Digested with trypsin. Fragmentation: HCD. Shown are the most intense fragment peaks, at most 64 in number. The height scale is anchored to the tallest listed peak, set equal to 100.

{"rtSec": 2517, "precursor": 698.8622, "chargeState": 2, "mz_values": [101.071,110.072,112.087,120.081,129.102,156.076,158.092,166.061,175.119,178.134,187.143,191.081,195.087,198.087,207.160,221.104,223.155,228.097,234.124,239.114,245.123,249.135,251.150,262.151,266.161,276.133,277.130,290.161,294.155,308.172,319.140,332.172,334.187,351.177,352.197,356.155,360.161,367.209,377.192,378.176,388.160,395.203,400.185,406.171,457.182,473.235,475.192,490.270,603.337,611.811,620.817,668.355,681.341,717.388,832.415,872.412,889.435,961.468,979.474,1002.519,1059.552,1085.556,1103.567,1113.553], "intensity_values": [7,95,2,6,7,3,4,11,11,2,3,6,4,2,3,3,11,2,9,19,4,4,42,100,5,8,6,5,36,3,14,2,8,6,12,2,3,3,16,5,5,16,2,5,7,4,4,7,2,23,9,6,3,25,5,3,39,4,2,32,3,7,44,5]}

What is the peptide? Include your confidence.
[Carbamyl]-LHTLGDNLLDSR - confident

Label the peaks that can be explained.
262.151 y2, 110.072 imm(H), 1103.567 y10, 889.435 y8, 294.155 b2, 1002.519 y9, 717.388 y6, 611.811 b11^2+, 239.114 int. HT, 395.203 b3, 377.192 b3-18, 352.197 int. HTL, 175.119 y1, 620.817 y11^2+, 334.187 int. HTL-18, 1085.556 y10-18, 129.102 a1, 832.415 y7, 266.161 a2, 158.092 y1-17, 245.123 y2-17, 473.235 y4-17, 367.209 a3, 221.104 int. HT-18, 872.412 y8-17, 400.185 int. LGDN, 112.087 imm(R-17)

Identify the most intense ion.
The ion y2 accounts for m/z 262.151: the last 2 residues (SR), charge 1+.

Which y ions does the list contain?
y1, y2, y6, y7, y8, y9, y10 and y11.